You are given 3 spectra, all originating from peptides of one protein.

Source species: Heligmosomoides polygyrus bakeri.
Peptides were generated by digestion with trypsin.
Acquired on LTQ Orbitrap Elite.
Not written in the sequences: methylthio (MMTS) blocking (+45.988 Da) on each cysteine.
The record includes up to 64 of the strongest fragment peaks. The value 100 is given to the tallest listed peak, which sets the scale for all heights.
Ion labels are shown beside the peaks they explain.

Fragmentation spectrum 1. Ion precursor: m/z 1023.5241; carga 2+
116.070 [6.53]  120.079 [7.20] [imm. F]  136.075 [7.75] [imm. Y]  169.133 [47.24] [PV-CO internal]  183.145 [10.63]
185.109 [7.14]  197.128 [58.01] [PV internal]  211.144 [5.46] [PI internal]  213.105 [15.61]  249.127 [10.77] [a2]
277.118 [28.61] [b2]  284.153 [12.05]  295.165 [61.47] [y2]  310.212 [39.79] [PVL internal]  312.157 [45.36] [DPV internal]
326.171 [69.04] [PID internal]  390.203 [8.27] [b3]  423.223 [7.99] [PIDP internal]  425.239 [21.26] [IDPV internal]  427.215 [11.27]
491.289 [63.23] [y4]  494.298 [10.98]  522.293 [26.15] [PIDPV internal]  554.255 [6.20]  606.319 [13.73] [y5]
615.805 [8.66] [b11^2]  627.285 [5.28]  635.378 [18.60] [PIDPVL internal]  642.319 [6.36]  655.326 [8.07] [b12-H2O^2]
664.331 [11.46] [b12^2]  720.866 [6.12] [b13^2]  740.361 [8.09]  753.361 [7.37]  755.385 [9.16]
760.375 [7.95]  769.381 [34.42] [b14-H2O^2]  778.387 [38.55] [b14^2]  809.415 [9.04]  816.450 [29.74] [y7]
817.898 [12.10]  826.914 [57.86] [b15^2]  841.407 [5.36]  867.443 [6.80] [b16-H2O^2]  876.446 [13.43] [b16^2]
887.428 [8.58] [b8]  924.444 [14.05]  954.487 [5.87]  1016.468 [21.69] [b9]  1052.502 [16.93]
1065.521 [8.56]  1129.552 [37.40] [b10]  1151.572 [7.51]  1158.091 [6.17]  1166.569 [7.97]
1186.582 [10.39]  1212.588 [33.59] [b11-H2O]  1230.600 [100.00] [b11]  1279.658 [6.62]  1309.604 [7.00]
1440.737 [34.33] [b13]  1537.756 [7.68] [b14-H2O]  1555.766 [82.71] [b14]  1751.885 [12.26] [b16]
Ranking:
1) FELTGTTHELTPIDPVLY, 0.99

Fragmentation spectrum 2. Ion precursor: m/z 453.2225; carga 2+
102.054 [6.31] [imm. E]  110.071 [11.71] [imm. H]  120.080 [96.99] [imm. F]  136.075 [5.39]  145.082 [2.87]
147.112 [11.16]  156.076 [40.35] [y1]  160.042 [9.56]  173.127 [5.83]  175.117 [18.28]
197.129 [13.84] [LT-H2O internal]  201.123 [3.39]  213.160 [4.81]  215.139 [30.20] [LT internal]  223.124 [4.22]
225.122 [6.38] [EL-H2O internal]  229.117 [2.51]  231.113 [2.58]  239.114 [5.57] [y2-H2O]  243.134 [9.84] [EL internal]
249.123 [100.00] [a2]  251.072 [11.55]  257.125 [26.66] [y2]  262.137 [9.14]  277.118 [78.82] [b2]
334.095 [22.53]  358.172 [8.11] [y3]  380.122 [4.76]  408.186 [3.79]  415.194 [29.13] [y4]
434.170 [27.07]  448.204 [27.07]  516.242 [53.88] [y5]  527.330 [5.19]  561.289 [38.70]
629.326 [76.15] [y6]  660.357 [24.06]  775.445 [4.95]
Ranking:
1) FELTGTTH, 0.99

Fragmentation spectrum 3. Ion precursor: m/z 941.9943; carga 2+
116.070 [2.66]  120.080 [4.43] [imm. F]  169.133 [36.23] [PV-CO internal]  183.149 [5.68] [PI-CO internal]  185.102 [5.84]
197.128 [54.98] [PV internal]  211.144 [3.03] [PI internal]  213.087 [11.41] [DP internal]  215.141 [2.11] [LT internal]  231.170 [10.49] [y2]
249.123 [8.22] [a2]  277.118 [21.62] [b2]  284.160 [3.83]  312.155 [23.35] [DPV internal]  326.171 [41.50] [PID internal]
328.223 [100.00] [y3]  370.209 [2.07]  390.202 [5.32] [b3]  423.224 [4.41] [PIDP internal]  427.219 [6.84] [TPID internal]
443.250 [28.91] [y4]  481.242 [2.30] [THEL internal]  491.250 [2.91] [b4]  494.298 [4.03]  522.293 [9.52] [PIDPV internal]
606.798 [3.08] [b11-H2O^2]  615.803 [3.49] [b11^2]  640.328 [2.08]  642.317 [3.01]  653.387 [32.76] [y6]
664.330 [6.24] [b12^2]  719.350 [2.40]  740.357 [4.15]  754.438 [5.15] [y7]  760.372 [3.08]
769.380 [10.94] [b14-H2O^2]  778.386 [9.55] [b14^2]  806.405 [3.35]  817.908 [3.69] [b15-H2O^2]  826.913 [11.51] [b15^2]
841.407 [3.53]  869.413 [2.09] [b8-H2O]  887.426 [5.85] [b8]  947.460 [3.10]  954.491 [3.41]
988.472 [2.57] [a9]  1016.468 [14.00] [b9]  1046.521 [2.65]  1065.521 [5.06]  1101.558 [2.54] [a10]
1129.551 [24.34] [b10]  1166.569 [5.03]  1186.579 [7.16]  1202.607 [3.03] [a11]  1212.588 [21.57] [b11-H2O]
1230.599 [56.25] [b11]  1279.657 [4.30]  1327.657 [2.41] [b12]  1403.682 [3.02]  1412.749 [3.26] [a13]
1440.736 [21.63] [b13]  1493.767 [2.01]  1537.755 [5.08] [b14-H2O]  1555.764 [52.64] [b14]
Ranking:
1) FELTGTTHELTPIDPVL, 0.99

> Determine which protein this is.
Transthyretin-like family protein (HPBE_LOCUS7136, A0A183FJF0).

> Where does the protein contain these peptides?
FELTGTTH (70-77), FELTGTTHELTPIDPVL (70-86), FELTGTTHELTPIDPVLY (70-87).

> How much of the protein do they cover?
The coverage comes to 18 of 143 residues, or 13%.